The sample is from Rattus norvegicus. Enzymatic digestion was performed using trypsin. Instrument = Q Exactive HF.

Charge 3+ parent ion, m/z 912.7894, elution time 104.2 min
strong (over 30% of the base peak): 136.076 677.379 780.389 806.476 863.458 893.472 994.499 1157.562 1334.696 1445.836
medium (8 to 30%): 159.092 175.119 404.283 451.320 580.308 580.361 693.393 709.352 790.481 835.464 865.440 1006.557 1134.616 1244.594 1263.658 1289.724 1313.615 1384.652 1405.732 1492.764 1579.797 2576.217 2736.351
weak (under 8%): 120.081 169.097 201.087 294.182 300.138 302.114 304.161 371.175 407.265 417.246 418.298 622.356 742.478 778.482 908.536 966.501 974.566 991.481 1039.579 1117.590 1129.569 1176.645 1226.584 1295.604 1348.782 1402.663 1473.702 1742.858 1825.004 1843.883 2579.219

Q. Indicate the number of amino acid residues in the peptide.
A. Number of residues: 21.

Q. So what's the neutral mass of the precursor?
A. It is 2735.346 Da, since (m/z − 1.00728) × 3 gives that value.

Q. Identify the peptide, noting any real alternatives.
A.
1. [TMTpro]-VGSEWMYSSAAEQLLAEYIER: secure

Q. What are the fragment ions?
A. immonium Y (136.076) | immonium W (159.092) | y1 (175.119) | internal AE (201.087) | y2 (304.161) | b1 (404.283) | y3 (417.246) | y4 (580.308) | b4 (677.379) | y5 (709.352) | y6 (780.389) | a5 (835.464) | b5 (863.458) | y7 (893.472) | a6 (966.501) | b6 (994.499) | y8 (1006.557) | y9-NH3 (1117.590) | a7 (1129.569) | y9 (1134.616) | b7 (1157.562) | b8-H2O (1226.584) | b8 (1244.594) | y10 (1263.658) | b9-H2O (1313.615) | y11 (1334.696) | b10-H2O (1384.652) | b10 (1402.663) | y12 (1405.732) | b11 (1473.702) | y13 (1492.764) | y14 (1579.797) | y15 (1742.858) | b14 (1843.883) | parent (2736.351)
Probable second peptide in the scan: [TMTpro]-IGM[Oxidation]AIPAMAIPPVIMNTLEK[TMTpro] (3+), giving y1 (451.320) | y2 (580.361) | b3 (622.356) | b4 (693.393) | b5 (806.476) | y5 (908.536) | b7 (974.566) | y6 (1039.579) | b9 (1176.645) | b10 (1289.724) | y9 (1348.782) | y10 (1445.836)